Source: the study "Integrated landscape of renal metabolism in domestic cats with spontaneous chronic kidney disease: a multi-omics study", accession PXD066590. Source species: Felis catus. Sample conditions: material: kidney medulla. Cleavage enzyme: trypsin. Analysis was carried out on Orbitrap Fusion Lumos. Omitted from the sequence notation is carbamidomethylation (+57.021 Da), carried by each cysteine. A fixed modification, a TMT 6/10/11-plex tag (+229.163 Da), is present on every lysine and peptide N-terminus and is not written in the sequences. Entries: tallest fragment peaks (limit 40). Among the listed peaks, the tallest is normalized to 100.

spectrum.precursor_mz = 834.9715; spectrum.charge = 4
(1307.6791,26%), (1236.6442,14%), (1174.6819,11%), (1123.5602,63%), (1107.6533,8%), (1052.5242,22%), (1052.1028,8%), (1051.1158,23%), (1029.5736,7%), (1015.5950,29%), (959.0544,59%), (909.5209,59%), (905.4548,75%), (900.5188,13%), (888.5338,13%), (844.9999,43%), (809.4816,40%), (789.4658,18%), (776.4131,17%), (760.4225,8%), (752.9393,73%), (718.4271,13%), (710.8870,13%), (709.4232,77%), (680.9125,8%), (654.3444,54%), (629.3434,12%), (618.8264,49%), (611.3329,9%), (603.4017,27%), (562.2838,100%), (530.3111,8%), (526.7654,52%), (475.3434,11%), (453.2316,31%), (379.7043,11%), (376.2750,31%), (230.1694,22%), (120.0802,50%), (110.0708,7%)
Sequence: GPGTSFEFALAIVEALSGKDVADQVK (confidence 99%)
Precursor mass error: -0.5 ppm
Share of listed intensity explained: 71%
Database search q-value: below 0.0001
Protein: DJ-1/PfpI domain-containing protein (PARK7, A0ABI7ZWL6)
Residues: 137-162
Organism: Felis catus
Neutral mass: 3335.857 Da
Order taken from the database: G1-S5, K19-D20
Peak identities:
(1307.6791,26%) [b11], (1236.6442,14%) [b10], (1174.6819,11%) [?], (1123.5602,63%) [b9], (1107.6533,8%) [y17(2+)], (1052.5242,22%) [b8], (1052.1028,8%) [?], (1051.1158,23%) [y16(2+)], (1029.5736,7%) [?], (1015.5950,29%) [y15(2+)], (959.0544,59%) [y14(2+)], (909.5209,59%) [y13(2+)], (905.4548,75%) [b7], (900.5188,13%) [y13-H2O(2+)], (888.5338,13%) [y6], (844.9999,43%) [y12(2+)], (809.4816,40%) [y11(2+)], (789.4658,18%) [y5], (776.4131,17%) [b6], (760.4225,8%) [?], (752.9393,73%) [y10(2+)], (718.4271,13%) [y4], (710.8870,13%) [?], (709.4232,77%) [y9(2+)], (680.9125,8%) [y8(2+)], (654.3444,54%) [?], (629.3434,12%) [b5], (618.8264,49%) [?], (611.3329,9%) [b5-H2O], (603.4017,27%) [y3], (562.2838,100%) [?], (530.3111,8%) [int GKD], (526.7654,52%) [?], (475.3434,11%) [y2], (453.2316,31%) [?], (379.7043,11%) [?], (376.2750,31%) [y1], (230.1694,22%) [intact tag], (120.0802,50%) [Imm-F], (110.0708,7%) [?]